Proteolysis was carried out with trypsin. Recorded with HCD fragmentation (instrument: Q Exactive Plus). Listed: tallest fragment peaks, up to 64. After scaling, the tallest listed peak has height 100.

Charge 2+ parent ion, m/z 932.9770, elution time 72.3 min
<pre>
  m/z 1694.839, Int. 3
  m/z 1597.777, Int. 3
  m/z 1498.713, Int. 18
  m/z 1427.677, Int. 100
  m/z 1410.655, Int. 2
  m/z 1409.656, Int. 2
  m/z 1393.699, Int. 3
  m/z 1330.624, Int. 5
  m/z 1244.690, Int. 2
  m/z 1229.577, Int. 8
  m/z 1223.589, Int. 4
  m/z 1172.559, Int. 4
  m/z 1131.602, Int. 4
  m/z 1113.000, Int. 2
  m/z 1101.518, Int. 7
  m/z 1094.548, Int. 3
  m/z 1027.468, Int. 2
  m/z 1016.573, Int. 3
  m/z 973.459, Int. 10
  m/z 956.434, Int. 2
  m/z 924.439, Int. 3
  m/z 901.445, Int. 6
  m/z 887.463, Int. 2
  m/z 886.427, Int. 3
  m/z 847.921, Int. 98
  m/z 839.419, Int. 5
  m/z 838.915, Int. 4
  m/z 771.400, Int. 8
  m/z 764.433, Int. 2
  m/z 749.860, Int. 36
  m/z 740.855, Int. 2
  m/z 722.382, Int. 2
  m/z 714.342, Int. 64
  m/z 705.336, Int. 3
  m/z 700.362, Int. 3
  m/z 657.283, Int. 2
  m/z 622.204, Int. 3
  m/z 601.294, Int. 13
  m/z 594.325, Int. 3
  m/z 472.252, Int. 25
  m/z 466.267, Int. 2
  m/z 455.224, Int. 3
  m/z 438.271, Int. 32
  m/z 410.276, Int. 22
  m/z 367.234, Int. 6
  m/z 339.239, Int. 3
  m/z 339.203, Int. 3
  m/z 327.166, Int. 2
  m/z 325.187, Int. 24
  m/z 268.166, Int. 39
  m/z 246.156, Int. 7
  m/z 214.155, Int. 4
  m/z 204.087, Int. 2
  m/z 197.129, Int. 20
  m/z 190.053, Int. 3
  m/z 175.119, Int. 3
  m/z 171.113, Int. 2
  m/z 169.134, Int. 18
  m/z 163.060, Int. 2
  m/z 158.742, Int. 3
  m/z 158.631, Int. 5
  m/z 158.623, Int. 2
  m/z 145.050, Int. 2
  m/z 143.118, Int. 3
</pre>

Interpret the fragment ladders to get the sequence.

A precursor at m/z 932.9770 with charge 2+ means a neutral mass of 1863.939 Da.

Here is the y series, read from the C-terminus and starting from water plus a proton (19.018):
y1 175.119: +156.101 = R
y2 246.156: +71.037 = A
y4 472.252: +226.096 = a gap that could be E + P
y5 601.294: +129.042 = E
y6 700.362: +99.068 = V
y7 771.400: +71.038 = A
y8 886.427: +115.027 = D
y9 973.459: +87.032 = S
y10 1101.518: +128.059 = Q
y11 1172.559: +71.041 = A
y12 1229.577: +57.018 = G
y13 1330.624: +101.047 = T
y14 1427.677: +97.053 = P
y15 1498.713: +71.036 = A
y16 1597.777: +99.064 = V
y17 1694.839: +97.062 = P
From the final y ion to the full peptide (MH+): 170.11 = a gap that could be A + V, or G + L/I

b series, N-terminal residue first, counted from a proton (1.007):
b2 171.113: +170.106 = a gap that could be A + V, or G + L/I
b3 268.166: +97.053 = P
b4 367.234: +99.068 = V
b5 438.271: +71.037 = A
b? 764.433: +326.162 = an open gap
b? 1094.548: +330.115 = an open gap
b? 1393.699: +299.151 = a gap that could be L/I + W

These steps get as far as [170.106 Da]PVAPTGAQSDAVE[226.096 Da]AR, leaving the gaps open.

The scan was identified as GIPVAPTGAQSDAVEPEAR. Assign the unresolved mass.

- GI: calculated 170.106, observed 170.106
- PE: calculated 226.095, observed 226.096
Peptide mass: 1863.933 Da (calculated).

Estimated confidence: 99%
Peak annotations:
y14: 1427.677
y17 2+: 847.921
y14 2+: 714.342
b3: 268.166
y15 2+: 749.860
b5: 438.271
y4: 472.252
a5: 410.276
int. PV: 197.129
int. PV-CO: 169.134
y15: 1498.713
y5: 601.294
y9: 973.459
y7: 771.400
y12: 1229.577
y10: 1101.518
y2: 246.156
b4: 367.234
y13: 1330.624
y17-H2O 2+ isotope: 839.419
y17-H2O 2+: 838.915
y11: 1172.559
a2: 143.118
y8: 886.427
y17: 1694.839
y1: 175.119
y6: 700.362
a4: 339.239
b12: 1094.548
y14-H2O 2+: 705.336
y4-NH3: 455.224
b15: 1393.699
y16: 1597.777
y9-NH3: 956.434
y14-NH3: 1410.655
y15-H2O 2+: 740.855
b2: 171.113
y14-H2O: 1409.656
int. PVAPT: 466.267
b9: 764.433
int. APTG: 327.166